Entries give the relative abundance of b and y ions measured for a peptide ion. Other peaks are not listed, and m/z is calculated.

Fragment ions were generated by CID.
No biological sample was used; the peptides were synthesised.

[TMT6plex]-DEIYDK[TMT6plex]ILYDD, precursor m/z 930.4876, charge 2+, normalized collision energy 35
(345.197,17)(b1) (474.240,14)(b2) (498.284,1)(y6(2+)) (525.219,2)(y4)
(555.798,3)(y7(2+)) (587.324,20)(b3) (611.840,26)(b6(2+)) (638.303,4)(y5)
(668.382,50)(b7(2+)) (693.871,5)(y9(2+)) (724.924,86)(b8(2+)) (750.387,10)(b4)
(758.393,2)(y10(2+)) (806.455,54)(b9(2+)) (863.969,96)(b10(2+)) (865.414,100)(b5)
(995.561,33)(y6) (1110.588,8)(y7) (1222.672,2)(b6) (1273.651,8)(y8)
(1335.756,2)(b7) (1386.735,5)(y9) (1515.778,8)(y10)

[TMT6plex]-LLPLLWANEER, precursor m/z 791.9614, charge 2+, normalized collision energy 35
(304.162,6)(y2) (343.254,27)(b1) (456.338,32)(b2) (547.247,2)(y4)
(553.391,2)(b3) (618.284,6)(y5) (666.475,10)(b4) (779.559,13)(b5)
(804.363,9)(y6) (917.448,7)(y7) (965.639,8)(b6) (1030.532,4)(y8)
(1036.676,6)(b7) (1127.584,100)(y9) (1150.719,3)(b8) (1240.668,29)(y10)
(1279.761,11)(b9) (1408.804,7)(b10)

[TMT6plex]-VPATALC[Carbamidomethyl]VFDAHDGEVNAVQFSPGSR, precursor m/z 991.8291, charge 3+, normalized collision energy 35
(329.239,23)(b1) (416.225,23)(y4) (426.291,7)(b2) (439.230,4)(y8(2+))
(474.749,7)(y9(2+)) (497.328,2)(b3) (503.257,25)(y5) (598.376,7)(b4)
(645.826,6)(y12(2+)) (650.326,23)(y6) (669.413,19)(b5) (674.336,2)(y13(2+))
(731.850,8)(y14(2+)) (756.398,15)(b12(2+)) (778.384,48)(y7) (782.497,12)(b6)
(800.379,38)(y15(2+)) (813.911,66)(b13(2+)) (835.898,40)(y16(2+)) (842.422,24)(b14(2+))
(877.453,31)(y8) (893.411,16)(y17(2+)) (906.943,65)(b15(2+)) (942.528,27)(b7)
(948.490,38)(y9) (956.477,39)(b16(2+)) (966.945,16)(y18(2+)) (1013.499,18)(b17(2+))
(1016.480,3)(y19(2+)) (1041.596,19)(b8) (1049.017,47)(b18(2+)) (1062.533,33)(y10)
(1096.495,9)(y20(2+)) (1098.552,38)(b19(2+)) (1153.037,10)(y21(2+)) (1161.601,26)(y11)
(1162.581,53)(b20(2+)) (1188.665,15)(b9) (1236.115,42)(b21(2+)) (1239.079,9)(y23(2+))
(1274.598,2)(y24(2+)) (1279.631,19)(b22(2+)) (1290.644,6)(y12) (1303.692,42)(b10)
(1323.124,100)(y25(2+)) (1347.665,46)(y13) (1356.668,4)(b24(2+)) (1374.729,29)(b11)
(1400.184,13)(b25(2+)) (1462.692,34)(y14) (1511.788,2)(b12) (1599.751,16)(y15)
(1626.815,3)(b13) (1670.788,9)(y16) (1683.836,2)(b14) (1785.815,2)(y17)
(1812.879,1)(b15) (1932.883,2)(y18)

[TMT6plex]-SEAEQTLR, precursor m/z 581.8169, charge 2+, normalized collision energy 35
(175.119,12)(y1) (288.203,5)(y2) (317.202,8)(b1) (389.251,4)(y3)
(446.245,30)(b2) (517.309,100)(y4) (646.352,74)(y5) (717.389,37)(y6)
(774.383,31)(b5) (846.432,14)(y7) (875.431,37)(b6) (988.515,26)(b7)

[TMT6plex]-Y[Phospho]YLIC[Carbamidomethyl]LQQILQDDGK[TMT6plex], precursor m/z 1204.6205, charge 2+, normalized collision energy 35
(376.276,39)(y1) (433.297,81)(y2) (473.200,15)(b1) (548.324,35)(y3)
(573.322,3)(y8(2+)) (636.263,20)(b2) (637.351,4)(y9(2+)) (663.351,21)(y4)
(693.893,6)(y10(2+)) (749.347,62)(b3) (773.908,19)(y11(2+)) (791.410,26)(y5)
(830.451,15)(y12(2+)) (862.431,81)(b4) (886.993,9)(y13(2+)) (904.494,80)(y6)
(968.524,13)(y14(2+)) (1017.578,37)(y7) (1022.462,47)(b5) (1135.546,39)(b6)
(1145.636,70)(y8) (1263.605,59)(b7) (1273.695,32)(y9) (1386.779,35)(y10)
(1391.663,32)(b8) (1504.747,49)(b9) (1546.810,100)(y11) (1617.831,40)(b10)
(1659.894,15)(y12) (1745.890,14)(b11) (1772.978,4)(y13) (1860.917,36)(b12)
(1936.041,20)(y14) (1975.944,62)(b13)

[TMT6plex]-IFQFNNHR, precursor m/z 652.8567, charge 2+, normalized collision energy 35
(312.178,3)(y2) (343.254,63)(b1) (344.170,3)(y5(2+)) (426.221,2)(y3)
(490.323,10)(b2) (540.264,13)(y4) (565.801,9)(b7(2+)) (618.381,20)(b3)
(687.332,100)(y5) (765.450,6)(b4) (815.391,11)(y6) (879.493,8)(b5)
(962.459,49)(y7) (993.536,18)(b6) (1130.594,31)(b7)

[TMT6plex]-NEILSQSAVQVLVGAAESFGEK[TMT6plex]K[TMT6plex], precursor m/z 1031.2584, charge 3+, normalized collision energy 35
(367.270,7)(y2(2+)) (376.276,33)(y1) (460.302,7)(y4(2+)) (473.256,33)(b2)
(577.353,33)(y6(2+)) (586.340,60)(b3) (641.874,7)(y7(2+)) (677.393,20)(y8(2+))
(699.424,80)(b4) (712.911,7)(y9(2+)) (733.534,27)(y2) (741.422,40)(y10(2+))
(786.456,27)(b5) (790.956,20)(y11(2+)) (847.498,13)(y12(2+)) (862.576,27)(y3)
(897.032,47)(y13(2+)) (914.514,33)(b6) (919.598,53)(y4) (961.062,67)(y14(2+))
(1001.547,20)(b7) (1010.596,80)(y15(2+)) (1046.114,7)(y16(2+)) (1066.666,33)(y5)
(1072.584,20)(b8) (1089.630,13)(y17(2+)) (1153.698,67)(y6) (1171.652,33)(b9)
(1197.176,40)(y19(2+)) (1253.718,27)(y20(2+)) (1282.741,40)(y7) (1299.711,20)(b10)
(1310.260,20)(y21(2+)) (1353.778,47)(y8) (1358.750,27)(b22(2+)) (1374.781,7)(y22(2+))
(1398.779,20)(b11) (1424.815,73)(y9) (1481.836,100)(y10) (1511.863,7)(b12)
(1580.905,33)(y11) (1610.932,13)(b13) (1693.989,20)(y12) (1738.990,7)(b15)
(1939.070,7)(b17)

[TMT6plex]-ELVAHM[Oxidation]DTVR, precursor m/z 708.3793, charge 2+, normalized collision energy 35
(274.187,4)(y2) (359.213,25)(b1) (375.235,100)(y3) (390.234,2)(b5(2+))
(423.200,4)(y7(2+)) (463.752,4)(b6(2+)) (472.297,35)(b2) (490.262,8)(y4)
(521.265,2)(b7(2+)) (529.277,6)(y9(2+)) (571.365,63)(b3) (621.323,8)(b9(2+))
(637.297,17)(y5) (642.402,45)(b4) (774.356,21)(y6) (779.461,16)(b5)
(845.393,42)(y7) (926.497,6)(b6) (944.462,21)(y8) (1041.524,75)(b7)
(1057.546,31)(y9) (1142.571,3)(b8) (1241.640,18)(b9)

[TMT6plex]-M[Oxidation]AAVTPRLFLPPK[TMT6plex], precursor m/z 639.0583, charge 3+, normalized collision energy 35
(570.381,2)(y3) (618.348,100)(b4) (673.397,1)(b10(2+)) (770.450,1)(b12(2+))

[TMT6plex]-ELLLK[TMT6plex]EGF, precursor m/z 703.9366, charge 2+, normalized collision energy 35
(359.213,31)(b1) (472.297,33)(b2) (528.365,60)(b5(2+)) (585.381,46)(b3)
(592.886,100)(b6(2+)) (621.397,43)(b7(2+)) (698.465,2)(b4) (709.408,18)(y4)
(822.492,35)(y5) (935.576,28)(y6) (1048.660,30)(y7)

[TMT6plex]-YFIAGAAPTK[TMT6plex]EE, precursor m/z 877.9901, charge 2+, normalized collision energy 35
(393.234,33)(b1) (540.302,67)(b2) (634.361,19)(y3) (653.386,62)(b3)
(724.423,52)(b4) (735.409,5)(y4) (739.942,19)(b10(2+)) (781.445,33)(b5)
(804.464,43)(b11(2+)) (832.461,100)(y5) (852.482,57)(b6) (903.498,38)(y6)
(923.519,57)(b7) (974.536,24)(y7) (1031.557,71)(y8) (1102.594,71)(y9)
(1215.678,33)(y10) (1362.747,24)(y11)

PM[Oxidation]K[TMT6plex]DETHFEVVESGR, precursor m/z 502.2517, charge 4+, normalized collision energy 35
(175.119,3)(y1) (232.140,2)(y2) (245.095,2)(b2) (274.145,3)(y5(2+))
(301.680,6)(b3(2+)) (319.172,20)(y3) (323.680,1)(y6(2+)) (359.194,11)(b4(2+))
(362.181,6)(b7(3+)) (387.528,1)(y10(3+)) (388.201,2)(y7(2+)) (411.204,11)(b8(3+))
(423.715,16)(b5(2+)) (430.542,8)(y11(3+)) (448.215,48)(y4) (454.218,100)(b9(3+))
(461.735,8)(y8(2+)) (468.885,5)(y12(3+)) (474.239,11)(b6(2+)) (487.241,71)(b10(3+))
(520.264,8)(b11(3+)) (530.265,4)(y9(2+)) (542.768,39)(b7(2+)) (547.283,39)(y5)
(563.278,8)(b12(3+)) (580.788,17)(y10(2+)) (587.970,14)(y13(3+)) (592.289,5)(b13(3+))
(602.353,7)(b3) (611.296,5)(b14(3+)) (616.303,10)(b8(2+)) (636.982,12)(y14(3+))
(645.310,7)(y11(2+)) (646.352,29)(y6) (680.824,31)(b9(2+)) (702.823,9)(y12(2+))
(717.380,1)(b4) (730.358,36)(b10(2+)) (775.394,11)(y7) (779.892,7)(b11(2+))
(846.423,2)(b5) (922.463,3)(y8)

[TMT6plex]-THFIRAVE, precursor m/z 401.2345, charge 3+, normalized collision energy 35
(148.060,16)(y1) (234.642,20)(b2(2+)) (247.129,3)(y2) (294.179,8)(y5(2+))
(308.176,22)(b3(2+)) (318.166,2)(y3) (331.218,9)(b1) (364.718,9)(b4(2+))
(367.713,44)(y6(2+)) (436.243,2)(y7(2+)) (442.769,7)(b5(2+)) (468.277,91)(b2)
(474.267,34)(y4) (478.287,25)(b6(2+)) (527.822,100)(b7(2+)) (587.351,76)(y5)
(615.345,5)(b3) (734.420,31)(y6)